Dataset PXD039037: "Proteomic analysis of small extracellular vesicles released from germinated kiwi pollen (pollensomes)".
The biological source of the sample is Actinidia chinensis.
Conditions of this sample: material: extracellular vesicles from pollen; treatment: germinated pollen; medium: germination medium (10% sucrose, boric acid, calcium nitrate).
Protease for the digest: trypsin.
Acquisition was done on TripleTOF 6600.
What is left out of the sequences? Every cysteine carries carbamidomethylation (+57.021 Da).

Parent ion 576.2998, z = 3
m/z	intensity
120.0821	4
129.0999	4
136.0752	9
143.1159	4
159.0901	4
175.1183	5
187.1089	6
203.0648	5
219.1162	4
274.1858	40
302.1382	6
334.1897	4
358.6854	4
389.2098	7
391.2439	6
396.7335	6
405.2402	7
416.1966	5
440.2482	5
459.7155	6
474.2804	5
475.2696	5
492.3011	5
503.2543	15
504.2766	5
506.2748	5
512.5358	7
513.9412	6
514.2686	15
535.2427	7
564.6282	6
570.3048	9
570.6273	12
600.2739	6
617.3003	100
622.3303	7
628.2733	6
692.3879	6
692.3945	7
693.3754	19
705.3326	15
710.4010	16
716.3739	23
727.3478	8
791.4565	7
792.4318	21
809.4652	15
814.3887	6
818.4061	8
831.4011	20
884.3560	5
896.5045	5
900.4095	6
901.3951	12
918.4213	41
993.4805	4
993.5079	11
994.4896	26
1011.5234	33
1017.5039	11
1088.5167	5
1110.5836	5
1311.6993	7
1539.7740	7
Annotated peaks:
y1	175.1183
y2	274.1858
y3	389.2098
y4	503.2543
y5	617.3003
y6	716.3739
y6++	358.6854
y7	831.4011
y7++	416.1966
y8	918.4213
y8++	459.7155
y9	1017.5039
y10	1088.5167
b4	492.3011
b6	710.4010
b7	809.4652
b7++	405.2402
b8	896.5045
b9	1011.5234
b9++	506.2748
b10	1110.5836
b13++	727.3478
y5-NH3	600.2739
y8-H2O	900.4095
y8-NH3	901.3951
b4-H2O	474.2804
b4-NH3	475.2696
b5-NH3	622.3303
b6-H2O	692.3879
b6-NH3	693.3754
b7-H2O	791.4565
b7-NH3	792.4318
b8-NH3++	440.2482
b9-H2O	993.5079
b9-NH3	994.4896
precursor-H2O+++	570.3048
precursor-NH3+++	570.6273
internal-VS	187.1089
internal-SD	203.0648
F immonium	120.0821
Assignment: QLLHFAVSDVNNDVR
Estimated confidence: high
Mods: none | Chemical formula: C75H119N23O24 | Precursor error: -1.3 ppm | Explained intensity: 78% | Neutral mass: 1725.878 Da | Order not fixed by the main ion series: Q1-H4